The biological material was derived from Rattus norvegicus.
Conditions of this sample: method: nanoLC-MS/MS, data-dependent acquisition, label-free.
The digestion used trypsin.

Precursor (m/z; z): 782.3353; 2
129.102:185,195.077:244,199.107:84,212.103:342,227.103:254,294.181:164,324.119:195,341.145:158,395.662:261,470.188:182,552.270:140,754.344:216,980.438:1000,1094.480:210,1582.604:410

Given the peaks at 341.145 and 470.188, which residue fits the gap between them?
The match is glutamate (E): gap 129.043, residue mass 129.043.

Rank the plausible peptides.
- NPEENPEAMEEFK (prob. 99%)

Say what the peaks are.
y2 (294.18) | y4 (552.27) | y6 (754.34) | y8 (980.44) | y9 (1094.48) | b2 (212.10) | b3 (341.15) | b4 (470.19) | y1-H2O (129.10) | b2-NH3 (195.08) | b3-NH3 (324.12) | int. PE-CO (199.11) | int. PE (227.10)

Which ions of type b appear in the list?
b2, b3 and b4.

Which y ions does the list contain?
y2, y4, y6, y8 and y9.

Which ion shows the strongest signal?
m/z 980.438 is labelled y8, which refers to the last 8 residues (PEAMEEFK), charge 1+.